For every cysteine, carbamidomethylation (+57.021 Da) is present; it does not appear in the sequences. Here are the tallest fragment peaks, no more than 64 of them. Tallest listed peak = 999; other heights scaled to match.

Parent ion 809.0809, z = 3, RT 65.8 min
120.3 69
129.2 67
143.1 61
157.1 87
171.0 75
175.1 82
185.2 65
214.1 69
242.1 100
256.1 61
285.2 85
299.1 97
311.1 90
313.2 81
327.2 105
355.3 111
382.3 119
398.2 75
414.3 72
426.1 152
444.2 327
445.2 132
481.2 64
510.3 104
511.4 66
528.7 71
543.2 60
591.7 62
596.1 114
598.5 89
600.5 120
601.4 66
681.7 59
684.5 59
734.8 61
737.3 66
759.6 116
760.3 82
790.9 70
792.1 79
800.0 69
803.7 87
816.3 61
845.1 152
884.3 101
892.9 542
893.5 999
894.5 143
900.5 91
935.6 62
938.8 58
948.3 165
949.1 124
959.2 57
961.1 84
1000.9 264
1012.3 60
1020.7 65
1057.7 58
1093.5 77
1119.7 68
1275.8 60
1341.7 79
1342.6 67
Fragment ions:
a2+: 143.1
y1-H2O+ or b4++: 157.1
b2+: 171.0
y1+: 175.1
a3+: 214.1
b3+: 242.1
a4+: 285.2
b4+: 313.2
b5+ or y4-H2O+: 426.1
y4+: 444.2
y4+ isotope: 445.2
y5+: 543.2
y6+: 600.5
y7+: 737.3
y14++: 759.6
b17++: 845.1
y17++: 892.9
y8+: 900.5
y19++: 1000.9
Rank 1: VAAALSQPGISGVTCLYHGVPGDR (prob. 0.99)
PTMs: only the fixed ones; Molecular formula: C105H169N31O33S; Mass error: -0.5 ppm; Matched intensity: 37%; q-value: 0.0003; Neutral mass: 2424.221 Da; Residues the ladder does not order: V1-A2, S6-Q7, P8-I10, S11-L16, P21-D23

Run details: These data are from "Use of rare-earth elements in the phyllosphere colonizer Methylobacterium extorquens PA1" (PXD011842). This sample is of Methylorubrum extorquens PA1 origin. The sample: strain: PA1; material: bacterial cells. The proteins had been digested by trypsin. Instrument: Orbitrap Fusion (fragmentation by HCD). Fragment masses are of low resolution, good to about 0.5 m/z.